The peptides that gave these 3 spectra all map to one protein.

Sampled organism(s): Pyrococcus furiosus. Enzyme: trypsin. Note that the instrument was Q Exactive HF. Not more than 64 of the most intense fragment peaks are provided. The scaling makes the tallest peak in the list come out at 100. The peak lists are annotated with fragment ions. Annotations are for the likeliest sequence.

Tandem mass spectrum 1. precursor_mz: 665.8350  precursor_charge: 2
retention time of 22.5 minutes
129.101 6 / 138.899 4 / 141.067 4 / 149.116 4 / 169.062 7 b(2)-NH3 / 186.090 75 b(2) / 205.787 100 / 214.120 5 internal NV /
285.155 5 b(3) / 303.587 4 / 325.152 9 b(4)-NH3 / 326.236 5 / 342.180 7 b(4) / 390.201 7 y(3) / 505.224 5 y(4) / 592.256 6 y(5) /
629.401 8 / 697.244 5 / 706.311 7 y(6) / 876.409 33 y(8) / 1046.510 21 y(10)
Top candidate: ANVGIGINSDNEK - almost certain, 99%

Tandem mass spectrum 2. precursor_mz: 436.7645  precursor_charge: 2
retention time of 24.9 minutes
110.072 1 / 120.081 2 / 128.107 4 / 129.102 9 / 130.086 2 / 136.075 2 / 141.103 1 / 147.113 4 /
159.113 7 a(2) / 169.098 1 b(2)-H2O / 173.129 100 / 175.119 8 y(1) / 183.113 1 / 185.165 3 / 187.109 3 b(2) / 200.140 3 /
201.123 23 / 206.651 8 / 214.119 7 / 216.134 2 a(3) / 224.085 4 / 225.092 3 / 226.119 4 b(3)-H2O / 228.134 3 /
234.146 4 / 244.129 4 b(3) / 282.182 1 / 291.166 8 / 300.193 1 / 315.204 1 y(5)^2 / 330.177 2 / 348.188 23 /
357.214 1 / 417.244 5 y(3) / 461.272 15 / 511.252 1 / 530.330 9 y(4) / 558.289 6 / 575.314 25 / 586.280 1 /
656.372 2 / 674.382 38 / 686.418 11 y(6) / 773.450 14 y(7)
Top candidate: VSGVILER - almost certain, 99%

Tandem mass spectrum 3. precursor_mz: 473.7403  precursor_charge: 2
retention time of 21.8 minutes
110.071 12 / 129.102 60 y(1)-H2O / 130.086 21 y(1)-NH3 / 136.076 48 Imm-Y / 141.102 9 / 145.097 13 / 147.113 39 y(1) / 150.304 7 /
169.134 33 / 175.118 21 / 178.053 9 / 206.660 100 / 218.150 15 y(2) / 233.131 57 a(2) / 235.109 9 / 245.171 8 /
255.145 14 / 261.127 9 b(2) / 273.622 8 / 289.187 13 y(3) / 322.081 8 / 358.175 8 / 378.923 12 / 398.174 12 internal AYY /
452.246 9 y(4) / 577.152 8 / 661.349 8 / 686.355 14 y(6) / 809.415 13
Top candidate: M[Oxidation]LAYYAAK - almost certain, 99%

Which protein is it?
Digeranylgeranylglycerophospholipid reductase (PF0097, Q8U4J0).

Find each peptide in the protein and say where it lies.
VSGVILER (88-95), MLAYYAAK (101-108), ANVGIGINSDNEK (215-227).

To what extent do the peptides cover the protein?
covered=29; length=393 residues; coverage=7%